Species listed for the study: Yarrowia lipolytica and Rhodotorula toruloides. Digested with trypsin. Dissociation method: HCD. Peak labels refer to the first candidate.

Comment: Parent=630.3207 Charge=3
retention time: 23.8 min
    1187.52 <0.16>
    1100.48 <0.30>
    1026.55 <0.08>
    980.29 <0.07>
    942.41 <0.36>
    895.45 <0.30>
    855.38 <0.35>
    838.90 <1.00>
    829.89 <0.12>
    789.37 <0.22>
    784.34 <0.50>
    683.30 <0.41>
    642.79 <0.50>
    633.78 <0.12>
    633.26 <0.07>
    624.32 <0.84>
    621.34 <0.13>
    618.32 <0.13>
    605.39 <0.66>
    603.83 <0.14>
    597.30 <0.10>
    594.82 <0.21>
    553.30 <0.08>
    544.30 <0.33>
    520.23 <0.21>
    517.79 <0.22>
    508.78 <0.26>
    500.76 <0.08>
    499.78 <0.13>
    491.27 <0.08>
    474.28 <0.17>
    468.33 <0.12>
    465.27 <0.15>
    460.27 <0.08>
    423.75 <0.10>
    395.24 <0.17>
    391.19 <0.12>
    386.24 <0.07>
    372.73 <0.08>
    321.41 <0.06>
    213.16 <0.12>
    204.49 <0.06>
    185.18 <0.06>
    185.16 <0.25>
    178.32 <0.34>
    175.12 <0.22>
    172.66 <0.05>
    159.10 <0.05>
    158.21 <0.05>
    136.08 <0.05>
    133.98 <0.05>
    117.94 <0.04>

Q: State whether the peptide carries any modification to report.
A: Modifications to report: none.

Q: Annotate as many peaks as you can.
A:
- 175.12: y_1+ +R
- 391.19: y_3+ +TD
- 520.23: y_4+ +E
- 683.30: y_5+ +Y
- 784.34: y_6+ +T
- 855.38: y_7+ +A
- 942.41: y_8+ +S
- 1100.48: y_10+ +GT
- 1187.52: y_11+ +S
- 642.79: y_12++ +P
- 789.37: y_14++ +RH
- 838.90: y_15++ +V
- 895.45: y_16++ +L
- 597.30: y_16+++
- 213.16: b_2+ +VL
- 468.33: b_4+ +VR
- 605.39: b_5+ +H
- 395.24: b_7++ +PS
- 423.75: b_8++ +G
- 474.28: b_9++ +T
- 517.79: b_10++ +S
- 553.30: b_11++ +A
- 603.83: b_12++ +T
- 633.78: y_12-H2O++
- 829.89: y_15-H2O++
- 386.24: b_7-H2O++
- 465.27: b_9-H2O++
- 508.78: b_10-H2O++
- 544.30: b_11-H2O++
- 594.82: b_12-H2O++
- 185.16: a_2+
- 624.32: precursor-H2O+++
- 136.08: imm Y

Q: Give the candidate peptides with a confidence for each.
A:
- VLVRHPSGTSATYETDR, very strong, 99%